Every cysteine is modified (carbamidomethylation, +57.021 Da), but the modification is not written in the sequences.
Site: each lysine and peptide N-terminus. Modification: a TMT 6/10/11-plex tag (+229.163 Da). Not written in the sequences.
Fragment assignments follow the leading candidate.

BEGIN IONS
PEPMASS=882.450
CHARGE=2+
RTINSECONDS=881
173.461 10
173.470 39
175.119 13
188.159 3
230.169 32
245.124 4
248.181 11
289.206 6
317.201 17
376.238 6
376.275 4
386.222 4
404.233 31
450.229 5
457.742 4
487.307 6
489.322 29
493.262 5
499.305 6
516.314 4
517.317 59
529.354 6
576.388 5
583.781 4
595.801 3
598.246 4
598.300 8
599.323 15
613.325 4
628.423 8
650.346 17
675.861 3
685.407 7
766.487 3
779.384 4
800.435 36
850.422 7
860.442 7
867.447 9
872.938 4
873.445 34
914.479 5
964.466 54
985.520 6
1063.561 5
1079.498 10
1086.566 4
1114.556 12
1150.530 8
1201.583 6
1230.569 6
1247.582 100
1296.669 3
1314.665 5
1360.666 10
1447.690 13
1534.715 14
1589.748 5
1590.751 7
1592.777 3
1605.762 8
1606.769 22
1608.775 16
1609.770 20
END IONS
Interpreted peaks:
mz,ion
175.119,y1
450.229,y4
650.346,y6
779.384,y7
850.422,y8
964.466,y9
1079.498,y10
1150.530,y11
1247.582,y12
1360.666,y13
1447.690,y14
317.201,b1
404.233,b2
517.317,b3
685.407,b5
800.435,b6
914.479,b7
985.520,b8
1114.556,b9
1201.583,b10
1314.665,b11
245.124,y2-NH3
1230.569,y12-NH3
386.222,b2-H2O
499.305,b3-H2O
1296.669,b11-H2O
289.206,a1
376.238,a2
489.322,a3
1086.566,a9
873.445,precursor-H2O²⁺
598.246,int PADNAE
230.169,tag ion
First choice: SSLPADNAESLSTSR
Confidence: almost certain
Chemical formula: C69[13C]4H123N20[15N]O29
Share of listed intensity explained: 68%
Bonds covered: 12 of 14
Neutral mass: 1762.885 Da
Residues whose order the peaks leave open: S12-S14

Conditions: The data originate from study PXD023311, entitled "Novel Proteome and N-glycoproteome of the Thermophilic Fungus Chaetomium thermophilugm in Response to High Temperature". The origin of the sample is Thermochaetoides thermophila. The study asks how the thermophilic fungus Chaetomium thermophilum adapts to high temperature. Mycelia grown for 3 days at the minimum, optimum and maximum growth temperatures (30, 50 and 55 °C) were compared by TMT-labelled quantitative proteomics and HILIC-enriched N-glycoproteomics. Conditions of this sample: strain: CGMCC 3.17990; material: mycelium; medium: CCM medium; time: 3 days growth; temperature: 30, 50 and 55 °C mixed in one TMT set; fraction: 8. Enzyme used for proteolysis: trypsin. The spectra come from Q Exactive Plus, and fragmentation was by HCD.